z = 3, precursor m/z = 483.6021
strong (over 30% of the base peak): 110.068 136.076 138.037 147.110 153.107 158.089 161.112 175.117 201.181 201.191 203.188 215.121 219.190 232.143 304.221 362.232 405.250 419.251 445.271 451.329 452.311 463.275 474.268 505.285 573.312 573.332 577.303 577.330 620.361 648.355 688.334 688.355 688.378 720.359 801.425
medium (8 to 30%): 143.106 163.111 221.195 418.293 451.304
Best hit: (+304.21)-GTNALDVLEGR
Confidence: 99%
Molecular formula: C54[13C]7H105N18[15N]O21
Matched intensity: 45%
Bond coverage: 9 of 10
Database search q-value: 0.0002
Precursor neutral mass: 1447.784 Da
Order not fixed by the main ion series: L8-E9
Annotation: 577.330 b3 | 648.355 b4 | 362.232 b1 | 573.332 y5 | 175.117 y1 | 215.121 y2-NH3 | 474.268 y4 | 688.355 y6 | 232.143 y2 | 801.425 y7 | 158.089 y1-NH3 | 463.275 b2 | 445.271 b2-H2O | 620.361 a4

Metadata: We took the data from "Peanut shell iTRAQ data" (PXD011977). Taxonomy: Arachis hypogaea. Sample details: run type: fraction series; material: shell; extract: high-pH reversed-phase peptide fraction; itraq channels: mixed treatment conditions. The digestion used trypsin. The spectra were recorded on TripleTOF 5600.